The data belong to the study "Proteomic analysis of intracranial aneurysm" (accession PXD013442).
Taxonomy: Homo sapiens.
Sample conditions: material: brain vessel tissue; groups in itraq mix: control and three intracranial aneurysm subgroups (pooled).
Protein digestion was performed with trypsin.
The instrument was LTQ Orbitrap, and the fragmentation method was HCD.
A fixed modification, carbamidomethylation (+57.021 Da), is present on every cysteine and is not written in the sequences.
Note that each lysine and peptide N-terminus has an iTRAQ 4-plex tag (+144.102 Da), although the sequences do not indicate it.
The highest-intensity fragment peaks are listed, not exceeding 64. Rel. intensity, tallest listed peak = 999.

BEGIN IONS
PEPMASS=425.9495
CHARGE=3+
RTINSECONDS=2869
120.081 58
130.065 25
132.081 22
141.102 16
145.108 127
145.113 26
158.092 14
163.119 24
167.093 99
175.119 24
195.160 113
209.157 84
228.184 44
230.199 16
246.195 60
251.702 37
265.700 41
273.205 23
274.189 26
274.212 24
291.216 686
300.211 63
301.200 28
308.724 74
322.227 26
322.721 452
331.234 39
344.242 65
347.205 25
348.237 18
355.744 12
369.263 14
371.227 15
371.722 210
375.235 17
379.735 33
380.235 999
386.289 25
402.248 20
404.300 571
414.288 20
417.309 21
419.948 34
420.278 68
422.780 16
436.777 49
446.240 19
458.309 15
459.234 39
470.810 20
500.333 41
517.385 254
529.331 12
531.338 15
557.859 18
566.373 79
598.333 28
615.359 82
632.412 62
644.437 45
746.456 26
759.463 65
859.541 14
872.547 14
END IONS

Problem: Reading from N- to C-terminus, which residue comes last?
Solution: K = lysine.

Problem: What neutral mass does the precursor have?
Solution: 1274.827 Da, calculated as (m/z − 1.00728) × 3.

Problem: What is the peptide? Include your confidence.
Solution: KLNDLIK
Conf.: 0.98

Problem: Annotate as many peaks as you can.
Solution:
145.108,cleaved tag
209.157,b1^2
265.700,b2^2
273.205,y1-H2O
274.189,y1-NH3
291.216,y1
322.721,b3^2
371.227,b4-H2O^2
371.722,b4-NH3^2
380.235,b4^2
386.289,y2-H2O
404.300,y2
417.309,b1
419.948,p-H2O^3
420.278,p-NH3^3
436.777,b5^2
517.385,y3
632.412,y4
644.437,b3
746.456,y5
759.463,b4
859.541,y6
872.547,b5

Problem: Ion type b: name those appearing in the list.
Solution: b1, b2, b3, b4 and b5.